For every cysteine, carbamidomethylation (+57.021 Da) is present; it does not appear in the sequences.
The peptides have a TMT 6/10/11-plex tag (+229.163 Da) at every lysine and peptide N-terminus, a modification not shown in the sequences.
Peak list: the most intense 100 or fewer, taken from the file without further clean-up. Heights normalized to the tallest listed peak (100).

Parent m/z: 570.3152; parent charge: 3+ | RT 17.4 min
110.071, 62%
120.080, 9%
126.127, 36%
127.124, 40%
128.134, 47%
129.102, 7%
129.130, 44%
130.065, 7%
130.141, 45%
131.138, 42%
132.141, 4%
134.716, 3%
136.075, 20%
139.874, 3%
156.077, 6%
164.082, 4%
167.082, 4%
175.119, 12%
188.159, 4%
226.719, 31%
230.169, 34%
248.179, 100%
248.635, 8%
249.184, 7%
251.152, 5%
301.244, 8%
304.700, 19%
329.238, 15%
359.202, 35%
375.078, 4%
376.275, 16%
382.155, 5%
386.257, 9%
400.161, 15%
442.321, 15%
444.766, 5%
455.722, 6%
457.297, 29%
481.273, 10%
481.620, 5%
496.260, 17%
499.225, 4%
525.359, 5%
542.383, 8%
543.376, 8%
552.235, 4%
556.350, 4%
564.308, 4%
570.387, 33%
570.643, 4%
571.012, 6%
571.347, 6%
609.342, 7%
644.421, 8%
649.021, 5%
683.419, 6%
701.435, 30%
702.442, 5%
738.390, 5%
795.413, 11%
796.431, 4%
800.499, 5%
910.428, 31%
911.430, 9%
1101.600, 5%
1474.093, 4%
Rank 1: VLTTGVNGELHPSR
Estimated confidence: 90%
Modifications: only the fixed ones
Molecular formula: C71[13C]4H126N21[15N]O23
Intensity explained: 55%
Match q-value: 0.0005
Neutral mass: 1707.924 Da
Peak assignments:
ion	m/z
imm H	110.071
tag reporter	126.127
tag reporter	127.124
tag reporter	128.134
tag reporter	129.130
tag reporter	130.141
tag reporter	131.138
tag reporter isotope	132.141
y1	175.119
intact tag	230.169
y4²⁺	248.635
a1	301.244
b1	329.238
y3	359.202
b2	442.321
y4	496.260
b3-H2O	525.359
b3	543.376
parent-H2O³⁺	564.308
y5	609.342
b4	644.421
b5-H2O	683.419
b5	701.435
b5 isotope	702.442
y6	738.390
y7	795.413
b6	800.499

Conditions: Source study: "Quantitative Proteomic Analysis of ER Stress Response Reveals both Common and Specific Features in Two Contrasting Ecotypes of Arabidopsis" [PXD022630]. Sampled organism(s): Arabidopsis thaliana. Experimental condition: material: whole seedlings. Enzyme: trypsin. Acquisition: HCD on Q Exactive.